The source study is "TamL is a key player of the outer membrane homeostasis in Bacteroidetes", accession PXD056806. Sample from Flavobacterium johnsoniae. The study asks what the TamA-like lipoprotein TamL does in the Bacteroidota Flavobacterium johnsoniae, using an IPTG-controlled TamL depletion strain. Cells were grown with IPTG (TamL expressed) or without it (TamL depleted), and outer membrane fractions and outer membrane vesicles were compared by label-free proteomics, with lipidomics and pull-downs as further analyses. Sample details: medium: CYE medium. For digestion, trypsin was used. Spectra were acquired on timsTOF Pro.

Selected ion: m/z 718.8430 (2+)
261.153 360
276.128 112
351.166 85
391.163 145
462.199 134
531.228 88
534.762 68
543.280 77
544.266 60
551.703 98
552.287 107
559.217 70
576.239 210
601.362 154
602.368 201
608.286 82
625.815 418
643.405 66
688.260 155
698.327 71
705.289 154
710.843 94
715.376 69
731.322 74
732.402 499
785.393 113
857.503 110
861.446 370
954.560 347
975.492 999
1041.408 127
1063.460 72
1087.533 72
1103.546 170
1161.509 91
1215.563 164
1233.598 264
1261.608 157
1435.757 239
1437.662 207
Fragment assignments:
261.15 → y2 +NK
601.36 → y5 +NLI
732.40 → y6 +M
861.45 → y7 +E
975.49 → y8 +N
1103.55 → y9 +Q
552.29 → y9^2
625.82 → y10^2 +F
462.20 → b4
576.24 → b5 +N
705.29 → b6 +E
1063.46 → b9 +MNL
715.38 → y6-NH3
543.28 → y9-H2O^2
1233.60 → y10-NH3
559.22 → b5-NH3
688.26 → b6-NH3
391.16 → internal-DFQ
Sequence: ADFQNEMNLINK (prob. 0.99)
Precursor error: -3.6 ppm
Explained intensity: 62%
Backbone bonds with an ion: 8 of 11
Protein: Ribonucleoside-triphosphate reductase class III catalytic subunit (SAMN05444388_11233, A0A1M5TTG1)
Neutral mass: 1435.671 Da
Cleavage: one end was not made by the enzyme